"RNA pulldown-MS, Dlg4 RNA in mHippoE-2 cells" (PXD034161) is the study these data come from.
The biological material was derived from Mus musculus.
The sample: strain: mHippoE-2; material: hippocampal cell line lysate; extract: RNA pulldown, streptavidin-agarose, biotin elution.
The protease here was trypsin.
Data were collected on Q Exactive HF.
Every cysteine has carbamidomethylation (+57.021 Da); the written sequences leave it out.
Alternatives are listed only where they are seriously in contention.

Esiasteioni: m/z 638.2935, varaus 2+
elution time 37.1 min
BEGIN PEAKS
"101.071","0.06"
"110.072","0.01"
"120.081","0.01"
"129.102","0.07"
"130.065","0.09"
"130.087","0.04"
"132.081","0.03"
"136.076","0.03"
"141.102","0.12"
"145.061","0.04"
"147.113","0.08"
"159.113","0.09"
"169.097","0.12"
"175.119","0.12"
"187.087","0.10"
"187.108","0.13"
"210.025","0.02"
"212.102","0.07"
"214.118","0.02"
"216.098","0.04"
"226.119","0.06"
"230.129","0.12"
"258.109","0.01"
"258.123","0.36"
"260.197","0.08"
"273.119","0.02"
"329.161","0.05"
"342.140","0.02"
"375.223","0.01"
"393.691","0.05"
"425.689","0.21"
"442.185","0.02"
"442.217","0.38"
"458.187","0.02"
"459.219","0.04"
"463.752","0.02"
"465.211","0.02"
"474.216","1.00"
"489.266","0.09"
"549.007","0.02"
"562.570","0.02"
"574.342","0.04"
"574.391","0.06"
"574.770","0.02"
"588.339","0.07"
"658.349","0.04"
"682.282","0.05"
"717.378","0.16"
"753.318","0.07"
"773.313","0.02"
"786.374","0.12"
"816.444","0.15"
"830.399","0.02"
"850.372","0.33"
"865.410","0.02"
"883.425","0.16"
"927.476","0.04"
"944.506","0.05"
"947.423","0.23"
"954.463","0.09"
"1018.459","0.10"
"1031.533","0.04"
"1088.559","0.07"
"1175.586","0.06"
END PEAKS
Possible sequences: {"AWAPPASSM(+15.99)ADR": 0.99}
Modifications: oxidation on M9
Molecular formula: C54H82N16O18S
Error: +0.8 ppm
Matched intensity: 63%
Cleavages seen: 6 of 11
Protein: Synaptopodin (Synpo, Q8CC35)
Location: 500-511
Peak identities: AP-CO internal (141.102); AP internal (169.097); y1 (175.119); a2 (230.129); b2 (258.123); y2-NH3 (273.119); b3 (329.161); y8-CH4SO++ (393.691); y8++ (425.689); y9-CH4SO++ (442.217); y9-H2O++ (465.211); y9++ (474.216); y6 (682.282); y7 (753.318); y8-CH4SO (786.374); y8 (850.372); y9-CH4SO (883.425); y9 (947.423); y10-CH4SO (954.463); y10 (1018.459)